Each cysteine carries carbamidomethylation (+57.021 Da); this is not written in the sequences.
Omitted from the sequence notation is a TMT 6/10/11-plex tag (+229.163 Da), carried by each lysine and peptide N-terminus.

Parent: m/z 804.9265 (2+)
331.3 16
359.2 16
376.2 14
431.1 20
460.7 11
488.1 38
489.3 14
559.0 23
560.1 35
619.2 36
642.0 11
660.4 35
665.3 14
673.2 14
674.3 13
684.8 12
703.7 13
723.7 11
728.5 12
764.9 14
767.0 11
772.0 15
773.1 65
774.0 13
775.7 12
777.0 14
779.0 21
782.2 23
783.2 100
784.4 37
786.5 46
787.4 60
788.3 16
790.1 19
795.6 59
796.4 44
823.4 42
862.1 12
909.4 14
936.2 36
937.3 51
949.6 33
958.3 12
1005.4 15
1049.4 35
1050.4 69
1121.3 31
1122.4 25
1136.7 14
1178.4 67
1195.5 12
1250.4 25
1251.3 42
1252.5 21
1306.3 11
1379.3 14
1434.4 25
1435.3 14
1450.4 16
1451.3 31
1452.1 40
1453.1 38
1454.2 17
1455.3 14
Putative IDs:
#1 EEATYLLEQQR (prob. 0.99)
Mods: only the fixed ones
Calculated monoisotopic mass: 1607.8358 Da
Error: +1.7 ppm
Matched intensity: 41%
Bonds covered: 10 of 10
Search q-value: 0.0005
Neutral mass: 1607.838 Da
Stretches of unproven order: none
Explained peaks:
- 359.2: b1
- 431.1: y3
- 488.1: b2
- 559.0: b3
- 560.1: y4
- 660.4: b4
- 673.2: y5
- 786.5: y6
- 795.6: p-H2O^2
- 823.4: b5
- 936.2: b6
- 949.6: y7
- 1049.4: b7
- 1050.4: y8
- 1121.3: y9
- 1122.4: y9 13C
- 1178.4: b8
- 1250.4: y10
- 1306.3: b9
- 1434.4: b10
- 1435.3: b10 13C

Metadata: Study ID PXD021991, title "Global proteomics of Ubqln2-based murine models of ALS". Organisms in this study: Homo sapiens and Mus musculus. Conditions of this sample: material: hippocampus; tmt channels: Ubqln2 knockout and wild type littermates mixed; method: TMT10-plex SPS-MS3, Orbitrap Fusion; fraction: 8. Enzyme: trypsin. Peptides were fragmented with CID. Fragment masses are of low resolution, good to about 0.5 m/z.